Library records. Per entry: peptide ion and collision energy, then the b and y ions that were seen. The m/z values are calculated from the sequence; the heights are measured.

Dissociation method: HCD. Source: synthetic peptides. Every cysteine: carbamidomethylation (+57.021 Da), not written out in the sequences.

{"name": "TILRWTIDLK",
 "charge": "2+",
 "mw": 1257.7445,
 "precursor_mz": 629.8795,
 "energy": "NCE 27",
 "mzs": [999.562,260.197,147.113,1112.646,884.535,375.224,215.139,500.285,1044.620,771.451,522.814,484.324,775.435,488.308,670.404,931.536,589.356,328.223,556.827,579.356],
 "intensities": [100.0,91.9,24.9,18.2,7.5,7.5,6.2,4.2,4.1,3.1,2.8,2.2,1.9,1.8,1.5,1.2,0.9,0.9,0.5,0.4],
 "ion": ["b8","y2","y1","b9","b7","y3","b2","b8 2+","y8","b6","y8 2+","b4","y6","y4","b5","y7","y5","b3","b9 2+","y9 2+"]}

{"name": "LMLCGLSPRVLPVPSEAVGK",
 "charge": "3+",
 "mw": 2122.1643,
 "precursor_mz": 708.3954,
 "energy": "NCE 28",
 "mzs": [940.027,883.485,883.488,803.470,245.132,687.367,718.417,1005.547,996.572,718.909,358.216,688.352,674.901,147.113,442.248,344.187,204.134,774.959,564.307,498.790,303.203],
 "intensities": [100.0,98.8,98.8,55.4,46.0,29.4,26.7,16.4,15.9,12.6,11.5,9.8,8.7,8.2,7.3,7.3,6.6,5.7,5.0,4.7,3.8],
 "ion": ["y18 2+","y17 2+","y9","y16 2+","b2","y7","y14 2+","y19 2+","y10","b13 2+","b3","b6","y13 2+","y1","y9 2+","y7 2+","y2","y15 2+","b10 2+","y10 2+","y3"]}

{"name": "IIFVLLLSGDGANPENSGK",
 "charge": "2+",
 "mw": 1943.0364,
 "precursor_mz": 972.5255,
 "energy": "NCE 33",
 "mzs": [631.305,473.312,586.396,1132.487,227.175,374.244,1045.454,699.480,1245.571,147.113,1358.655,405.209,291.166,1471.739,745.348],
 "intensities": [100.0,68.1,51.9,48.4,46.0,43.8,40.7,35.3,30.1,25.9,23.6,21.2,17.3,16.9,16.0],
 "ion": ["y6","b4","b5","y12","b2","b3","y11","b6","y13","y1","y14","y4","y3","y15","y7"]}

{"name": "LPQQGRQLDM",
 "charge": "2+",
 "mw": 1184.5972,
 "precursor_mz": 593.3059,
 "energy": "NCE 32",
 "mzs": [536.764,847.409,975.468,719.350,1072.520,211.144,404.725,518.780,150.058,265.085,808.442,488.237,680.384,921.526,1036.553,662.329,339.203],
 "intensities": [100.0,47.3,43.7,30.7,18.5,10.4,10.4,9.7,8.8,7.5,6.5,4.8,4.0,3.9,3.0,2.4,2.4],
 "ion": ["y9 2+","y7","y8","y6","y9","b2","b7 2+","b9 2+","y1","y2","b7","y8 2+","b6","b8","b9","y5","b3"]}

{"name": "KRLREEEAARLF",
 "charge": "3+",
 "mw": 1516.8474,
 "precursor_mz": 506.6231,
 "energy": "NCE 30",
 "mzs": [406.741,166.086,471.262,577.346,342.219,617.333,277.698,706.388,279.170,542.299,835.431,285.203,964.473,435.271,560.791,620.349,289.176],
 "intensities": [100.0,96.6,75.6,64.0,60.3,58.5,54.6,42.8,33.8,24.1,19.4,15.9,11.0,8.0,5.3,4.2,3.4],
 "ion": ["b6 2+","y1","b7 2+","y5","b5 2+","y10 2+","b4 2+","y6","y2","b9 2+","y7","b2","y8","y3","y9 2+","b10 2+","y5 2+"]}

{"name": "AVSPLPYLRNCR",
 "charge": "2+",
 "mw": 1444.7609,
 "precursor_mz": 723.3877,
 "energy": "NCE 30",
 "mzs": [594.819,175.119,489.751,258.145,171.113,978.494,1271.656,355.198,449.193],
 "intensities": [100.0,65.0,45.7,37.2,34.2,29.8,11.6,10.9,9.4],
 "ion": ["y9 2+","y1","y7 2+","b3","b2","y7","b11","b4","y3"]}